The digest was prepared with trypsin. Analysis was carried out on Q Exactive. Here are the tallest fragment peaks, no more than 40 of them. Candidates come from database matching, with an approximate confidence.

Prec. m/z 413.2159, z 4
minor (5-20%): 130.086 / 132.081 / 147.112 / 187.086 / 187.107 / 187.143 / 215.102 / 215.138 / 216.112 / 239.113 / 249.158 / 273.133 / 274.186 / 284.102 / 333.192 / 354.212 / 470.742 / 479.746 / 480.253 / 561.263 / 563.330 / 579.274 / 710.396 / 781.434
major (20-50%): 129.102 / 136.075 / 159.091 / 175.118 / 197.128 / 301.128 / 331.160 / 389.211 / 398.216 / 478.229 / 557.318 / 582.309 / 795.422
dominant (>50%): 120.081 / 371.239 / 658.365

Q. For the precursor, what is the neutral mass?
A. 1648.834 Da, the result of (m/z minus 1.00728) times 4.

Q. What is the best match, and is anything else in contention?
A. KSDFTLYHTWPVR
Confidence in the match: near certain
Other possibilities: n/a

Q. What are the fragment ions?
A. imm. F (120.081) | imm. Y (136.075) | imm. W (159.091) | y_1 (175.118) | internal TL-CO (187.143) | internal PV (197.128) | internal TL (215.138) | internal HT (239.113) | internal YH-CO (273.133) | y_2 (274.186) | internal YH (301.128) | b_3 (331.160) | y_3-NH3 (354.212) | y_3 (371.239) | y_6-H2O++ (389.211) | y_6++ (398.216) | y_7-H2O++ (470.742) | b_4 (478.229) | y_7++ (479.746) | y_4 (557.318) | b_5-H2O (561.263) | b_5 (579.274) | y_5 (658.365) | y_6 (795.422)

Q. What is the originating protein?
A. V-type proton ATPase catalytic subunit A (VMA1, P17255), residues 207 to 219.

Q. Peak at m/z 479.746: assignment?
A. Assignment for m/z 479.746: y_7++, i.e. the last 7 residues (YHTWPVR), charge 2+.